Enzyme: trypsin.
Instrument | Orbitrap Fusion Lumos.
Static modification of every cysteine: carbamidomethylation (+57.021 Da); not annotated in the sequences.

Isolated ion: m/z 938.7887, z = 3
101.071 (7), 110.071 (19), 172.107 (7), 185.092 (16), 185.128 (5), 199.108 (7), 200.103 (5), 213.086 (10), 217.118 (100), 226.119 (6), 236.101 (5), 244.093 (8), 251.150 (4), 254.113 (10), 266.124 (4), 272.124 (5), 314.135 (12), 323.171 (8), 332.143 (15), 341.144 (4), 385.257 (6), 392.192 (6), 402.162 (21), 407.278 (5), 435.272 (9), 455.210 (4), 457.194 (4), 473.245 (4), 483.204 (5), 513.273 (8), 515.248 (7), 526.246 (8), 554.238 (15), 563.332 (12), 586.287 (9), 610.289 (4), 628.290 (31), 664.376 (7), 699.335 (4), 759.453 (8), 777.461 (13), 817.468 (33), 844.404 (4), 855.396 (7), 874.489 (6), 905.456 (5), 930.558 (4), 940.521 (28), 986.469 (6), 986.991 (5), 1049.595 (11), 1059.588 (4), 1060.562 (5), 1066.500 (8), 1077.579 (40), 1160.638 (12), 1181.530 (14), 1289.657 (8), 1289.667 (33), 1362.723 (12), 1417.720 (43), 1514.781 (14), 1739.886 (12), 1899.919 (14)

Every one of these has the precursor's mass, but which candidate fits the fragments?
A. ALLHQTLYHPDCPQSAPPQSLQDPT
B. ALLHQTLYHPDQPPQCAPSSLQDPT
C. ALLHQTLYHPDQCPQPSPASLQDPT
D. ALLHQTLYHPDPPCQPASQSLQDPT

Option B, ALLHQTLYHPDQPPQCAPSSLQDPT.

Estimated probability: 0.99
Matched peaks:
ion	m/z
immonium Q	101.071
immonium H	110.071
int. PS	185.092
b2	185.128
y2-H2O	199.108
int. PD	213.086
y2	217.118
int. QP	226.119
int. DQ	244.093
int. LH	251.150
int. PSS-H2O	254.113
int. HQ	266.124
int. PSS	272.124
y3-H2O	314.135
int. QPP	323.171
y3	332.143
int. PDQ	341.144
a4	407.278
b4	435.272
int. PPQC	483.204
int. PPQCA	554.238
b5	563.332
int. PSSLQD	628.290
b6	664.376
b7-H2O	759.453
b7	777.461
y8	844.404
b8	940.521
a9	1049.595
b9-H2O	1059.588
b9-NH3	1060.562
b9	1077.579
y21-H2O^2	1181.530
b11	1289.667
b12	1417.720
b13	1514.781
b15	1739.886
b16	1899.919